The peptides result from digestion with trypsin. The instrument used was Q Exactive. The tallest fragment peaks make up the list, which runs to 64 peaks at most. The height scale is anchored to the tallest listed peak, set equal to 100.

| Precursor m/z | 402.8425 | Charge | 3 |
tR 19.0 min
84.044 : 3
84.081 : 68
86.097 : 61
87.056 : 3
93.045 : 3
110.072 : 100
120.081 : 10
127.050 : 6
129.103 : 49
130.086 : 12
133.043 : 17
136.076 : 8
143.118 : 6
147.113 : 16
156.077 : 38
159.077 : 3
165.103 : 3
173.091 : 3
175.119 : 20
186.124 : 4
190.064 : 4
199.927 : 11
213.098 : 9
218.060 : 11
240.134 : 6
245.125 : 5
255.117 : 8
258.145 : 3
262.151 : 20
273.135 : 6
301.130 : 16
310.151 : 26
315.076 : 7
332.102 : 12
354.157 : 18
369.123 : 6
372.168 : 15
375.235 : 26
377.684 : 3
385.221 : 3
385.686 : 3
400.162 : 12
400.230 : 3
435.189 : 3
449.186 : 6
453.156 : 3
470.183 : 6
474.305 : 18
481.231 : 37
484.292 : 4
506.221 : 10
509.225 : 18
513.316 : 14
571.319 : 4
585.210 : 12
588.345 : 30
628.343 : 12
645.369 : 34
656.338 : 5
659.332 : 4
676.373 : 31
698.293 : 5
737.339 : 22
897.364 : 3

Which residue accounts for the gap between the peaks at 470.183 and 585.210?
Subtraction gives 115.027, which matches the residue mass of aspartate (D) (115.027).

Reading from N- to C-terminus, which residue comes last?
Histidine, H.

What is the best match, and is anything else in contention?
1. HYAHIDC[+57.0215]PGH (99%)

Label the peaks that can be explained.
Imm-H 110.07, Imm-L/I 86.10, y1 156.08, a4 481.23, y3 310.15, b6 737.34, b3-H2O 354.16, b4 509.23, Imm-C(cam) 133.04, b2 301.13, b3 372.17, y5 585.21, y2 213.10, Imm-Y 136.08, b4(2+) 255.12, a2 273.14, b7(2+) 449.19, y4 470.18, y6 698.29, b7 897.36

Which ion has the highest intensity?
m/z 110.072 is due to Imm-H, that is, the immonium ion of histidine.

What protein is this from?
Elongation factor Tu (tufA, A0A0B7GXP9, Treponema phagedenis), residues 76 to 85 (not unique: other genes encoding it, 4).